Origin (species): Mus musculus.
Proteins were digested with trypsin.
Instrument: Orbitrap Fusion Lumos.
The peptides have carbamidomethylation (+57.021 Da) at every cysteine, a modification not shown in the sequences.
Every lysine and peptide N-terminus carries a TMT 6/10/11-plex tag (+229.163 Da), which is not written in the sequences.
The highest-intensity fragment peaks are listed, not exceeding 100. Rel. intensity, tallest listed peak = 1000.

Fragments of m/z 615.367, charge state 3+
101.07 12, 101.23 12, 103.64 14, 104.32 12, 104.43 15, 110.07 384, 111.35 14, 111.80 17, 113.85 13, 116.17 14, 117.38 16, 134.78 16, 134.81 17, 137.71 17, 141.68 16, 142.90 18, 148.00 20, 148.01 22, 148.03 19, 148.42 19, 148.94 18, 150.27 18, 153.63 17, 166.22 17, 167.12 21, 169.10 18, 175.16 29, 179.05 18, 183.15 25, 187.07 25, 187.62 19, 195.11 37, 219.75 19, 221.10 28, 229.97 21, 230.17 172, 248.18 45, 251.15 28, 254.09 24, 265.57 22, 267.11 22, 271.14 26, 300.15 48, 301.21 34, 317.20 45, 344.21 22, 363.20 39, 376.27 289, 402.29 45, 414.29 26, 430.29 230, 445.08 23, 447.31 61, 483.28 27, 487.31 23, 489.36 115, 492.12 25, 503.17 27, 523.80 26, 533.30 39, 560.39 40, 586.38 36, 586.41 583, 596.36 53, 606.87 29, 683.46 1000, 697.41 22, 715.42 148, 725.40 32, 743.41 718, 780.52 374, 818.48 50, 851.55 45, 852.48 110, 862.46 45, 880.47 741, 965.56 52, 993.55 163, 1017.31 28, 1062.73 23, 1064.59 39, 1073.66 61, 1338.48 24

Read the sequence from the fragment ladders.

The neutral mass is 1843.079 Da for the 3+ precursor at m/z 615.367.

The y series is read from the C-terminus and starts from water plus a proton (19.018):
y1 376.27: +357.25 = K(+229.16)
y2 489.36: +113.09 = L/I
y3 586.41: +97.05 = P
y4 683.46: +97.05 = P
y5 780.52: +97.06 = P
y6 851.55: +71.03 = A
Step from the last y ion to MH+: 992.54 = an unread stretch

b ladder (N-terminus first), start = proton (1.007):
b1 317.20: +316.19 = S with the terminal +229.16
b2 430.29: +113.09 = L/I
b 743.41: +313.12 = an unread stretch
b 880.47: +137.06 = H
b 993.55: +113.08 = L/I
b 1064.59: +71.04 = A

Reading, N- to C-terminus: SL<gap 313.12>HLAPPPLK (unresolved stretches are given as masses). I and L are not distinguished.

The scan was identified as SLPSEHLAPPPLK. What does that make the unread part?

313.12 = PSE (calculated 313.127)
Calculated mass 1843.097 Da; observed 1843.079 Da.

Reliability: good, 90%
Annotated peaks:
  376.27 y(1)
  489.36 y(2)
  586.41 y(3)
  683.46 y(4)
  780.52 y(5)
  851.55 y(6)
  317.20 b(1)
  430.29 b(2)
  743.41 b(5)
  880.47 b(6)
  993.55 b(7)
  1064.59 b(8)
  606.87 y(9)-H2O(2+)
  596.36 b(4)-H2O
  725.40 b(5)-H2O
  862.46 b(6)-H2O
  523.80 b(8)-H2O(2+)
  402.29 a(2)
  715.42 a(5)
  852.48 a(6)
  965.56 a(7)
  167.12 PP-CO internal
  169.10 AP internal
  195.11 PP internal
  251.15 HL internal
  267.11 EH internal
  363.20 APPP internal
  110.07 H immonium
  230.17 intact tag